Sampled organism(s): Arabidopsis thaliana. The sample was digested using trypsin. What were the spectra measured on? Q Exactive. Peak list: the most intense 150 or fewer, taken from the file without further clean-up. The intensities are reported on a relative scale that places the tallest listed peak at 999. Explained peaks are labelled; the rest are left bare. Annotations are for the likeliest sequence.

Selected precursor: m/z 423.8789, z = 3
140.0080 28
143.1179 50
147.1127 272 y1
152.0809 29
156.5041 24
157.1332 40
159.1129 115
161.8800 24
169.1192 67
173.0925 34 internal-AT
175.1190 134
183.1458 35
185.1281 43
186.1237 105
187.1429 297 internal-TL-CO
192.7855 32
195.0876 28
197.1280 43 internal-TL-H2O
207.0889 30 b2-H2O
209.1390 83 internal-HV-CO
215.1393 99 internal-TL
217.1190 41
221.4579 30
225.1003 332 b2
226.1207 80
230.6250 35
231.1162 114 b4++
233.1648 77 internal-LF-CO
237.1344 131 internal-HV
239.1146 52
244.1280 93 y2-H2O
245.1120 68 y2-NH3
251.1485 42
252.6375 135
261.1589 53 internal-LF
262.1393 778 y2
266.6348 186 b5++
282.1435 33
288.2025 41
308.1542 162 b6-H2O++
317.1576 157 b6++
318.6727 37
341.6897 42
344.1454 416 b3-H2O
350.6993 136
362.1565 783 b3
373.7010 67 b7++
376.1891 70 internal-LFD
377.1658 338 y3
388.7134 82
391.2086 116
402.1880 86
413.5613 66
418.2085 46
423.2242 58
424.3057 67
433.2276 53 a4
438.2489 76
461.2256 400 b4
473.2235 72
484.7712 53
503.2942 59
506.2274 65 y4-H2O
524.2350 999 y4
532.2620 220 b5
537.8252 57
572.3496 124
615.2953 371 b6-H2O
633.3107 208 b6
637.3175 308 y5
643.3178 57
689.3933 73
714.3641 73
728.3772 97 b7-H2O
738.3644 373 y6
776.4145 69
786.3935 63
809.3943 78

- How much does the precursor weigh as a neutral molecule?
  Taking the proton mass 1.00728 off the m/z and then multiplying by 3 gives 1268.615 Da.

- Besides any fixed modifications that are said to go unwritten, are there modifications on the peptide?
  No modifications to list.

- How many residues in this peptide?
  A total of 11 residues.

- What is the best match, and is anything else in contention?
  SHHVATLFDDK [99%]

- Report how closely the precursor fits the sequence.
  Error in ppm: -0.1 (calculated m/z 423.8789).

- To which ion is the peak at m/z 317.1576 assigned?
  Ion: b6++. m/z: 317.1576. Corresponds to the first 6 residues (SHHVAT), charge 2+.

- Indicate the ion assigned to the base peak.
  mz=524.2350; ion=y4; description=the last 4 residues (FDDK), charge 1+